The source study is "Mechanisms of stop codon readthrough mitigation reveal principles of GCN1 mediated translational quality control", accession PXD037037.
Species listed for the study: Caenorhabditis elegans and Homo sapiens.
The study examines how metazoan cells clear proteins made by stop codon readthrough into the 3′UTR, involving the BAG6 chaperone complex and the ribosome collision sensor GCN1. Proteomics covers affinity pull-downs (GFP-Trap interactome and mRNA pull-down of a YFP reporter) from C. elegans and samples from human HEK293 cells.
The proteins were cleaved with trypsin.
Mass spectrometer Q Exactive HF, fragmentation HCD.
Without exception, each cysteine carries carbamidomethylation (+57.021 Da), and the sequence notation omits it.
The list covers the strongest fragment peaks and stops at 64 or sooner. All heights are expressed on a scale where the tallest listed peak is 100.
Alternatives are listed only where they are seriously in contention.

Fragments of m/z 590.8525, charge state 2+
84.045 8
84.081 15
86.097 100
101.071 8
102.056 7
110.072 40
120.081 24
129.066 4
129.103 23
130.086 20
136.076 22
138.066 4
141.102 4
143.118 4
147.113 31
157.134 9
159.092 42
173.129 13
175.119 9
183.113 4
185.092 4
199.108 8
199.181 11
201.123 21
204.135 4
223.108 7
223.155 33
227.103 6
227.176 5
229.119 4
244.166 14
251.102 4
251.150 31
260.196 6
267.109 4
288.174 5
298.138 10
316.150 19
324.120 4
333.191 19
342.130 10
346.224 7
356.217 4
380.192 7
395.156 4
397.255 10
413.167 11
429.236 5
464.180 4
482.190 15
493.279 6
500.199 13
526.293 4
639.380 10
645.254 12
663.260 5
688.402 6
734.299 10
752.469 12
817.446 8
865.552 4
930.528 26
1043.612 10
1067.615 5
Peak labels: y1 at 147.113 | y2 at 260.196 | y3 at 397.255 | y4 at 526.293 | y5 at 639.380 | y6 at 752.469 | y7 at 865.552 | y9 at 1067.615 | b2 at 201.123 | b3 at 316.150 | b4 at 429.236 | y1-18 at 129.103 | y1-17 at 130.086 | b2-18 at 183.113 | b3-18 at 298.138 | a2 at 173.129 | int. ILE at 356.217 | int. LEH at 380.192 | int. ILEH at 493.279 | E-18 immonium at 84.045 | K-17 immonium at 84.081 | L/I immonium at 86.097 | E immonium at 102.056 | H immonium at 110.072
Putative IDs:
1. LSDIILEHLK 99%
Calculated monoisotopic mass: 1179.6863 Da | Error: +3.5 ppm | Explained intensity: 47% | From protein: Ig-like domain-containing protein (mrps-27, G5ECC9) | Position in protein: 322-331 | Protein's organism: Caenorhabditis elegans | Observed mass: 1179.690 Da